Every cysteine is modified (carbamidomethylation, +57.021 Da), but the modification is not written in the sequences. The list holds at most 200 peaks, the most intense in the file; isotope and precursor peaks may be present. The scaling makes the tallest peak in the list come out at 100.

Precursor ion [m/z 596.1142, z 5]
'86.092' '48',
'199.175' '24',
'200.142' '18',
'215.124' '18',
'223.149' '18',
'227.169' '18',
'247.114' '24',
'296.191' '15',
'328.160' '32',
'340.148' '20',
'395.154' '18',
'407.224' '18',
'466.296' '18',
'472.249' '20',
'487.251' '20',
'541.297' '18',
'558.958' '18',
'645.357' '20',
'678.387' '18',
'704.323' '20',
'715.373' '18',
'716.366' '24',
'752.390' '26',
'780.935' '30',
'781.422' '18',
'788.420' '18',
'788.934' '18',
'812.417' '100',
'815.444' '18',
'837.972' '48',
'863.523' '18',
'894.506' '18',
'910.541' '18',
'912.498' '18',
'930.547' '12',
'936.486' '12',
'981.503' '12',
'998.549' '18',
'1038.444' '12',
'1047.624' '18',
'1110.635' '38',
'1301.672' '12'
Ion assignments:
m/z 812.417: y7
m/z 837.972: y15++
m/z 1110.635: y10
m/z 472.249: y4-NH3
m/z 715.373: y6
m/z 788.420: y14++
m/z 894.506: y16++
m/z 981.503: b18-H2O++
Sequence: DSGYPETLVNLIVLSQHLGKPPEVTNR, uncertain
Neutral mass: 2975.535 Da

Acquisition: This sample is of Homo sapiens origin. The sample: strain: 585A1 induced pluripotent stem cell line; material: cells. Protein cleavage by trypsin. Spectra were acquired on TripleTOF 5600.